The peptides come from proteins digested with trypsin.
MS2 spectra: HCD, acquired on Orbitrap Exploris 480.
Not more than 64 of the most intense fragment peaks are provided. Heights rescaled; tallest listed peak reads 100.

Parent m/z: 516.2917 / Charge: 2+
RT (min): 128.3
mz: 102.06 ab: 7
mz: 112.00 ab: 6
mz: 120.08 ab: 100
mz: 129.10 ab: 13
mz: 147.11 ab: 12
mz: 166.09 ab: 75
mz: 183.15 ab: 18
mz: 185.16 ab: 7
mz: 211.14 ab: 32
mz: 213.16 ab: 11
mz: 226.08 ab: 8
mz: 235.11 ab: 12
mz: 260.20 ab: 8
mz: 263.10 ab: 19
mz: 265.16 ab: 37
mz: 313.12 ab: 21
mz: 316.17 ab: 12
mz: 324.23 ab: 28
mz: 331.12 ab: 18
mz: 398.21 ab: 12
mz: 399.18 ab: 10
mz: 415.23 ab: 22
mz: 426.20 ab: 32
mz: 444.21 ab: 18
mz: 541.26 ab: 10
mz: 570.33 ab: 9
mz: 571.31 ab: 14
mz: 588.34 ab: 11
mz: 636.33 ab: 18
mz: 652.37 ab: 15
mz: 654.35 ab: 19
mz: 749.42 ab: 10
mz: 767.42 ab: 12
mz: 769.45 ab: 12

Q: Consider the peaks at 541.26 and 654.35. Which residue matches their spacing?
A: A residue mass of 113.08, that of leucine or isoleucine (L/I), matches the observed gap of 113.09.

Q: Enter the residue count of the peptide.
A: 9 amino acid residues.

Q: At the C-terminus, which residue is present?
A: That is phenylalanine (F).

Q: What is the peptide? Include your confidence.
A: ENSIPIIVF
Probability: 99%
Also possible: n/a

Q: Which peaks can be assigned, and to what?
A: 102.06 a1, 120.08 immonium F, 166.09 y1, 183.15 int. IP-CO, 185.16 int. IV-CO, 211.14 int. IP, 213.16 int. IV, 226.08 b2-H2O, 265.16 y2, 313.12 b3-H2O, 324.23 int. IPI, 331.12 b3, 426.20 b4-H2O, 444.21 b4, 541.26 b5, 636.33 b6-H2O, 654.35 b6, 749.42 b7-H2O, 767.42 b7